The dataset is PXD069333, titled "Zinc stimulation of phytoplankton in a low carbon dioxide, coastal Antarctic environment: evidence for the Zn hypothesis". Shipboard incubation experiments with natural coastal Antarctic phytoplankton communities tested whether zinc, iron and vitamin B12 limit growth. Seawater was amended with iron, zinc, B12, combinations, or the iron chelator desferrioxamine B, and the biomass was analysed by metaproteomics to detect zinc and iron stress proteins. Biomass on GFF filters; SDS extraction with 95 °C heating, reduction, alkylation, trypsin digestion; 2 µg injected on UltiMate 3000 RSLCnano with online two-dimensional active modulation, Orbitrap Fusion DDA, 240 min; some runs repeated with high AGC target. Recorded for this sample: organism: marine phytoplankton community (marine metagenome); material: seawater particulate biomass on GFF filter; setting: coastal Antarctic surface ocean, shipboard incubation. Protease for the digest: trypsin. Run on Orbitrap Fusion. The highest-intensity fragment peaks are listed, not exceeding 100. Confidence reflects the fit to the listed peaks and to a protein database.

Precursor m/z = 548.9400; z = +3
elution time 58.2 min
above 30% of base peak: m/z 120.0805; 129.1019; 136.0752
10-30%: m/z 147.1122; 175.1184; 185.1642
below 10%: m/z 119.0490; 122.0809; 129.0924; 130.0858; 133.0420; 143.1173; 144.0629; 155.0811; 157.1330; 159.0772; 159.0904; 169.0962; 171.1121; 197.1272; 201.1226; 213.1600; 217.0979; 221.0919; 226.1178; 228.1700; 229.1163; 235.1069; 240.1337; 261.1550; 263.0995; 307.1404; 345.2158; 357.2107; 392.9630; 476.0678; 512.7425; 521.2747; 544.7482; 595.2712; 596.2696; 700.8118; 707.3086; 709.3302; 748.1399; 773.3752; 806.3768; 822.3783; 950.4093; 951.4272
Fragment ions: y1 +K (147.1122), y2 +N (261.1550), y4 +LM[Oxidation] (521.2747), y6 +WD (822.3783), y7 +E (951.4272), y8^2 +H (544.7482), y9^2 +T (595.2712), y11^2 +EV (709.3302), y12^2 +K (773.3752), b2 +VK (228.1700), b3 +E (357.2107), y1-18 (129.1019), y1-17 (130.0858), y8-64^2 (512.7425), y11-17^2 (700.8118), imm. W (159.0904)
Plausible peptides: {"VKEVTHEWDLM[Oxidation]NK": 0.99}
Mods: oxidation on M11 | Elemental formula: C72H113N19O23S | Calculated monoisotopic mass: 1643.7977 Da | Matched intensity: 46% | Bonds covered: 10 of 12 | Neutral mass: 1643.798 Da | Stretches of unproven order: W8-D9, L10-M11